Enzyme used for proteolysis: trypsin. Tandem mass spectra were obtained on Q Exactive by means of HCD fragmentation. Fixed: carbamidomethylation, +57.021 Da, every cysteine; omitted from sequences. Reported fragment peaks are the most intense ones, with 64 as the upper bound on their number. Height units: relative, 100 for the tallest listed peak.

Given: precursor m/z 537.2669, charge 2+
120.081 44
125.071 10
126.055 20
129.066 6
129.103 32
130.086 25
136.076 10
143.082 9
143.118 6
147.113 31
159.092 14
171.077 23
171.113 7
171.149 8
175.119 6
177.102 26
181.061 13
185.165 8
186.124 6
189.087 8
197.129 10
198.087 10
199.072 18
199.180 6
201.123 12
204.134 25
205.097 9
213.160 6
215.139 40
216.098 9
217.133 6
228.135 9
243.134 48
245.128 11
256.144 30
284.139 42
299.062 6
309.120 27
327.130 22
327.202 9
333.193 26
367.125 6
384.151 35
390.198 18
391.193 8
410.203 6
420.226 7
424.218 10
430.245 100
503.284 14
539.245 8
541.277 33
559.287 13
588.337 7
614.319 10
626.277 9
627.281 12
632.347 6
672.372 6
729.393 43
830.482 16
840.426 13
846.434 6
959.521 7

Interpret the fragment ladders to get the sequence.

The precursor ion at m/z 537.2669 carries charge 2+, so its neutral mass is 1072.519 Da.

From a start of water plus a proton (19.018), the y ions read from the C-terminal end:
y1 147.113: +128.095 = K
y2 333.193: +186.080 = W
y3 430.245: +97.052 = P
y4 559.287: +129.042 = E
y5 672.372: +113.085 = L/I
y6 729.393: +57.021 = G
Remainder from the last y ion to MH+: 344.13 = residues left unassigned

So far the sequence reads [gap 344.13]GLEPWK, with masses in place of the unread parts. Any L could be I.

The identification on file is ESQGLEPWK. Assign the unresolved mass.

ESQ accounts for the 344.13 gap (calc. 344.133).
Its calculated mass is 1072.519 Da, and the precursor gives 1072.519.

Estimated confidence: firm, 99%
Peak annotations: y1-H2O+ at 129.10, y1-NH3+ at 130.09, y1+ at 147.11, W immonium at 159.09, a2+ at 189.09, b2-H2O+ at 199.07, b3-H2O+ at 327.13, y2+ at 333.19, b4-H2O+ at 384.15, y7-H2O++ at 420.23, y3+ at 430.25, y4-H2O+ at 541.28, y4+ at 559.29, b6-H2O+ at 626.28, y5+ at 672.37, y6+ at 729.39, y7-NH3+ at 840.43